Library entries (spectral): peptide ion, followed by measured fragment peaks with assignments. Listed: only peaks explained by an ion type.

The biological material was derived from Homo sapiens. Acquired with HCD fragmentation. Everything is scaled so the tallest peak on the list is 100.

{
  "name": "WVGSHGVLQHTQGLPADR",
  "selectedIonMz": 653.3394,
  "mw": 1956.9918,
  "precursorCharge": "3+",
  "mz": [159.091, 175.119, 185.165, 213.160, 258.160, 286.155, 458.235, 497.758, 558.287, 558.622, 591.306, 628.348, 647.335, 647.664, 696.373, 756.398, 764.900, 827.925, 836.930, 857.445, 886.458, 964.496, 994.506],
  "int": [33, 44, 25, 9, 100, 9, 49, 10, 14, 24, 10, 44, 25, 40, 39, 43, 28, 14, 62, 34, 10, 24, 14],
  "label": ["imm(W)", "y1", "internal VL-CO", "internal VL", "a2", "b2", "y4", "y9^2+", "y16^3+", "y16^3+ isotope", "y17^3+", "y6", "precursor-H2O^3+", "precursor-NH3^3+", "y13^2+", "y7", "y14^2+", "y16-H2O^2+", "y16^2+", "y8", "y17^2+", "b9", "y9"]
}
Chance of being right: 99%

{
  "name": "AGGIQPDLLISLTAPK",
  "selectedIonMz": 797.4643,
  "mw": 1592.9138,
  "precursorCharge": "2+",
  "mz": [101.071, 129.066, 129.102, 147.112, 186.086, 228.134, 242.149, 244.165, 271.175, 299.170, 315.202, 399.234, 427.230, 439.256, 616.363, 639.373, 729.446, 842.530, 955.619, 1167.695, 1278.711, 1295.745],
  "int": [9, 4, 11, 4, 6, 4, 4, 12, 54, 30, 4, 4, 18, 5, 10, 24, 12, 9, 5, 100, 11, 15],
  "label": ["a2", "b2", "y1-H2O", "y1", "b3", "internal GGI", "internal IQ", "y2", "a4", "b4", "y3", "a5", "b5", "internal PDLL", "y6", "y12-H2O^2+", "y7", "y8", "y9", "y11", "y12-NH3", "y12"]
}
Chance of being right: 99%

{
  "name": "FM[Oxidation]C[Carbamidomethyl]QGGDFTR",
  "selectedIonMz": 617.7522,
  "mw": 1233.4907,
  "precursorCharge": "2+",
  "mz": [101.071, 120.081, 133.043, 175.119, 231.112, 276.165, 289.096, 295.110, 308.072, 391.144, 423.234, 427.146, 455.139, 462.189, 470.698, 512.216, 544.218, 585.751, 595.285, 652.302, 763.342, 780.361, 923.363, 940.392],
  "int": [3, 53, 3, 11, 20, 6, 3, 33, 3, 3, 18, 3, 3, 3, 4, 3, 10, 23, 8, 51, 12, 22, 7, 100],
  "label": ["imm(Q)", "imm(F)", "imm(C(cam))", "y1", "b2-CH4SO", "y2", "internal C[Carbamidomethyl]Q", "b2", "internal M[Oxidation]C[Carbamidomethyl]", "b3-CH4SO", "y3", "a3", "b3", "y8-NH3^2+", "y8^2+", "y9-CH4SO^2+", "y9^2+", "precursor-CH4SO^2+", "y5", "y6", "y7-NH3", "y7", "y8-NH3", "y8"]
}
Chance of being right: 99%